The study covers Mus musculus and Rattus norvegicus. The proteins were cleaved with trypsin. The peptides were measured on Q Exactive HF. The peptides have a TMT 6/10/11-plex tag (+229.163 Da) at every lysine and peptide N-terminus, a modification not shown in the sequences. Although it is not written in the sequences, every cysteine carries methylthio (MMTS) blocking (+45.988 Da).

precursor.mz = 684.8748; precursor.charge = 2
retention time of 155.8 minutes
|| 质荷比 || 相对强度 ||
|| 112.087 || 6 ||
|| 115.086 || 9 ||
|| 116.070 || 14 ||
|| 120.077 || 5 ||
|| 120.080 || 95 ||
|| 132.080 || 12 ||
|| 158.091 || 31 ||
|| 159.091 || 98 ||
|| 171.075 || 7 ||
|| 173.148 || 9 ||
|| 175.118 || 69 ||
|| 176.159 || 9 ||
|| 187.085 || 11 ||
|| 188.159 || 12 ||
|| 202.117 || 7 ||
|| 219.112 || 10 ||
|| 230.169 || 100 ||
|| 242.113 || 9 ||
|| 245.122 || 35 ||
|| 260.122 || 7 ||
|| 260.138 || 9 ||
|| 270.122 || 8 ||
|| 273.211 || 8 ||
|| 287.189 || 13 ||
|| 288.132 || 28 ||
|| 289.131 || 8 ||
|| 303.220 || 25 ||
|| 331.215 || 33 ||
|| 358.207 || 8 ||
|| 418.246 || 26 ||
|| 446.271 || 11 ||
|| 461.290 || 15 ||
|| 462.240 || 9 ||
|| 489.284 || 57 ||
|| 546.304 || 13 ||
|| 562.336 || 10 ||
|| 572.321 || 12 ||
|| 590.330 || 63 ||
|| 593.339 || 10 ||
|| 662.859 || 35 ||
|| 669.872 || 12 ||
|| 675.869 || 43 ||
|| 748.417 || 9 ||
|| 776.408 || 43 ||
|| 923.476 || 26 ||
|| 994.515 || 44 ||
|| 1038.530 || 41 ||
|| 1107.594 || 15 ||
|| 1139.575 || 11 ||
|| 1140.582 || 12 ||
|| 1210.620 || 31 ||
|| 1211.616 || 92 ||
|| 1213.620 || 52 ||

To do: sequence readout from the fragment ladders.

Precursor neutral mass is 1367.735 Da (m/z 684.8748, charge state 2+).

The y-ion series, read from the C-terminus, with a start of 19.018 (water plus a proton):
y1 175.118: +156.100 = R
y? 446.271: +271.153 = a gap that this step does not resolve
y? 593.339: +147.068 = F
y? 1038.530: +445.191 = a gap that this step does not resolve
Gap between the last y ion and the whole peptide (MH+): 330.21 = T with the terminal +229.16

Beginning at a proton (1.007), read the b ions from the N-terminus:
b1 331.215: +330.208 = T with the terminal +229.16
b2 418.246: +87.031 = S
b3 489.284: +71.038 = A
b4 590.330: +101.046 = T
b5 776.408: +186.078 = W
b6 923.476: +147.068 = F
b7 994.515: +71.039 = A
b8 1107.594: +113.079 = L/I
Last b ion to MH+ minus water: 243.14 = possibly R + S (order not shown)

b 1107.594 plus y 175.118 differs from the neutral mass plus two protons by 87.04 = S

The peptide that matches is TSATWFALSR, with a calculated mass of 1367.740 Da. Telling L from I takes more than these masses.

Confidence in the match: confident, 99%
Annotated peaks: {"whole tag": 230.169, "immonium W": 159.091, "immonium F": 120.080, "y1": 175.118, "b4": 590.330, "b3": 489.284, "b7": 994.515, "precursor-H2O(2+)": 675.869, "b5": 776.408, "y9": 1038.530, "y2-NH3": 245.122, "b1": 331.215, "y1-NH3": 158.091, "internal TW": 288.132, "b2": 418.246, "b6": 923.476, "a1": 303.220, "b8": 1107.594, "a3": 461.290, "b4-H2O": 572.321, "y4": 446.271, "a4": 562.336, "y5": 593.339, "internal FA": 219.112, "internal TW-CO": 260.138, "a5": 748.417, "internal SAT-H2O": 242.113, "internal TW-H2O": 270.122, "y3-NH3": 358.207, "internal SAT": 260.122, "immonium R-NH3": 112.087}